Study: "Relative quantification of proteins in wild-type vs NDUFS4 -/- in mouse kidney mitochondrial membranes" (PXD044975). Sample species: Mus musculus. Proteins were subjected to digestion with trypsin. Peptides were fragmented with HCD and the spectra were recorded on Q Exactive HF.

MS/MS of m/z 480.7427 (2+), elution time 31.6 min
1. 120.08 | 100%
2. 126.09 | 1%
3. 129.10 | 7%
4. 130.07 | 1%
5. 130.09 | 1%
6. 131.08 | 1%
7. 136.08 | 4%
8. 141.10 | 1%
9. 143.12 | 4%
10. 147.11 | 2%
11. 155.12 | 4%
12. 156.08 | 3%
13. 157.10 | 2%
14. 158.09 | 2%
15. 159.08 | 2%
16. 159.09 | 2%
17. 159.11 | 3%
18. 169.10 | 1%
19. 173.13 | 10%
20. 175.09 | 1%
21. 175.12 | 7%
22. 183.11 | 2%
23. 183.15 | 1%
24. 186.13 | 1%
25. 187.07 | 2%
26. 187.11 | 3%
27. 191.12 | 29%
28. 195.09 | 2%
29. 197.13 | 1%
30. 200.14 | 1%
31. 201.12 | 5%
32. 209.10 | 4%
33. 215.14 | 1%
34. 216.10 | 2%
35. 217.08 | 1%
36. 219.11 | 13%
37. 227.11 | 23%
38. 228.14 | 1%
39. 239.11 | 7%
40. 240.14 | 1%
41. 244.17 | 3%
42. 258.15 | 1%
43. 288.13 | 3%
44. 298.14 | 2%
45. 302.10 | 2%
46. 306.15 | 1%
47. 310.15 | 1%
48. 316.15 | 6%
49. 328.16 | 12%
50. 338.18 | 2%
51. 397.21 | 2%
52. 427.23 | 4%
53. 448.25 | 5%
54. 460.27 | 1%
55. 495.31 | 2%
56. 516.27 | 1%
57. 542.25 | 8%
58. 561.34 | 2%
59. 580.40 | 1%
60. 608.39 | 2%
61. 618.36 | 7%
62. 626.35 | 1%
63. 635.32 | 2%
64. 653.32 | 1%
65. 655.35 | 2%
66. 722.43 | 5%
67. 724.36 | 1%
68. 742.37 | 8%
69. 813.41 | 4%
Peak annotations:
mz,ion
227.11,y2 +HA
328.16,y3 +T
427.23,y4 +V
542.25,y5 +D
655.35,y6 +L
742.37,y7 +S
813.41,y8 +A
219.11,b2 +FA
306.15,b3 +S
209.10,y2-H2O
310.15,y3-H2O
724.36,y7-H2O
288.13,b3-H2O
191.12,a2
131.08,int(AS-CO)
159.08,int(AS)
173.13,int(SL-CO)
183.11,int(SL-H2O)
201.12,int(SL)
239.11,int(TH)
298.14,int(SLD-H2O)
316.15,int(SLD)
338.18,int(VTH)
120.08,Imm-F
Sequence: FASLDVTHA
Certainty: firm
Mods: none | Calculated mass: 959.4712 Da | Error: -0.4 ppm | Cleavages seen: 7 of 8 | Organism: Mus musculus | Neutral mass: 959.471 Da | Specificity: one end was not made by the enzyme | Residues whose order the peaks leave open: H8-A9